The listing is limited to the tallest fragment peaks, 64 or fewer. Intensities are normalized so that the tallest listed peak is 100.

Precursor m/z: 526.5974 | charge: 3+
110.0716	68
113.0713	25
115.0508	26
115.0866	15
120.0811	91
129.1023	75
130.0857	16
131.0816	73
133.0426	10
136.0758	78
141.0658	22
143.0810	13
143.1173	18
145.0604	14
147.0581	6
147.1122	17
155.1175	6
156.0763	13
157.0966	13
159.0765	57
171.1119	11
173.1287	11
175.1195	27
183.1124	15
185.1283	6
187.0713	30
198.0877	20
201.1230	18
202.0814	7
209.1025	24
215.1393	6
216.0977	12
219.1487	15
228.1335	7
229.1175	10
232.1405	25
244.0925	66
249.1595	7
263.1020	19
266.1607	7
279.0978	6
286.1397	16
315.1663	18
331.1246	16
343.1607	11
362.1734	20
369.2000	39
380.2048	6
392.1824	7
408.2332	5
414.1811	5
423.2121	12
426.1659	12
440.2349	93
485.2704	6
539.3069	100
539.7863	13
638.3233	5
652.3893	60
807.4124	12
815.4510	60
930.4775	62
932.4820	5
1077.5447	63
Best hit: ASGGEVFDYLVAHGR (0.99)
PTMs: none
Formula: C70H104N20O22
Precursor error: +4.4 ppm
Neutral mass: 1576.770 Da
Residues whose order the peaks leave open: A1-S2, G4-V6
Annotation:
ion	m/z
y5	539.3069
y4	440.2349
F immonium	120.0811
Y immonium	136.0758
a2	131.0816
H immonium	110.0716
int GGE	244.0925
y9	1077.5447
y8	930.4775
y7	815.4510
y6	652.3893
b2	159.0765
y3	369.2000
int GE	187.0713
y1	175.1195
int GG	115.0508
y2	232.1405
int AH	209.1025
b2-18	141.0658
b3-18	198.0877
int VFD	362.1734
int FD	263.1020
int VA-28	143.1173
int EV-28	201.1230
int SGGE	331.1246
int GEV	286.1397
int SG	145.0604
int FDY	426.1659
b3	216.0977
y4-17	423.2121
int GGEV	343.1607
int VA	171.1119
int EV	229.1175
int SGG	202.0814
int DYL	392.1824
int DY	279.0978
y7(2+)	408.2332

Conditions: The sample was taken from Homo sapiens. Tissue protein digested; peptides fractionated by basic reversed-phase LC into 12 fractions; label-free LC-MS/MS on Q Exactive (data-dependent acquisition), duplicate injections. Experimental condition: material: lung tissue; clinical group: lung squamous cell carcinoma tumor; method: label-free LC-MS/MS, Q Exactive, basic reversed-phase fractionation; fraction: bRPLC fraction 12. The peptide ions were fragmented by HCD.